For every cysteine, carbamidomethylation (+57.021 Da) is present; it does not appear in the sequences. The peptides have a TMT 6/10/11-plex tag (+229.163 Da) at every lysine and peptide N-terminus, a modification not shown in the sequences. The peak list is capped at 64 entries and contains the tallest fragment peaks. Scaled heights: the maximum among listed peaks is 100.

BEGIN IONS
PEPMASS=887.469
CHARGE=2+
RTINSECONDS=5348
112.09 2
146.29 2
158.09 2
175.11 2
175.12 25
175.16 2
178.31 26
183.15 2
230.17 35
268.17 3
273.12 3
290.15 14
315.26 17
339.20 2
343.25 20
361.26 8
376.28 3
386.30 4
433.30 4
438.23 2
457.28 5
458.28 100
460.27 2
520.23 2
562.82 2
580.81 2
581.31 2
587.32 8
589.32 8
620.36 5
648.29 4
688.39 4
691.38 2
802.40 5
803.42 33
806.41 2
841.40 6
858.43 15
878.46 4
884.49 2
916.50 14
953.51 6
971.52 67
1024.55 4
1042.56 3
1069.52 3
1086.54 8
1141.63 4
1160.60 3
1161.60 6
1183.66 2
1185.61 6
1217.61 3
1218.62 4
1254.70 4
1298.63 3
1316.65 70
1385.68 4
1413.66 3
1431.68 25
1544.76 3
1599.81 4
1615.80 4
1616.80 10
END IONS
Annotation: y1 175.12; y2 290.15; y4 520.23; y6 648.29; y8 858.43; y9 971.52; y10 1086.54; y11 1185.61; y12 1316.65; y13 1431.68; b1 343.25; b2 458.28; b3 589.32; b4 688.39; b5 803.42; b6 916.50; b9 1183.66; b10 1254.70; b13 1599.81; y1-17 158.09; y2-17 273.12; y8-17 841.40; y9-18 953.51; y10-17 1069.52; y13-18 1413.66; a1 315.26; prec-18^2+ 878.46; int. PLG 268.17; int. PLGA 339.20; imm(R-17) 112.09; tag ion 230.17
Top candidate: IN[Deamidated]MVDLPLGATEDR - almost certain, 99%
Mods: deamidation on N2
Elemental formula: C73[13C]4H129N18[15N]O26S
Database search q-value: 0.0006

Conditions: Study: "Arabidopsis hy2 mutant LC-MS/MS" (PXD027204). The sample was prepared from Arabidopsis thaliana. Experimental condition: strain: Col-4; material: seedlings; genotype: wild type; medium: half-strength Murashige and Skoog, 1% sucrose, agar; fraction: 5. Cleaved with trypsin. Instrument: Orbitrap Fusion Lumos; fragmentation: HCD.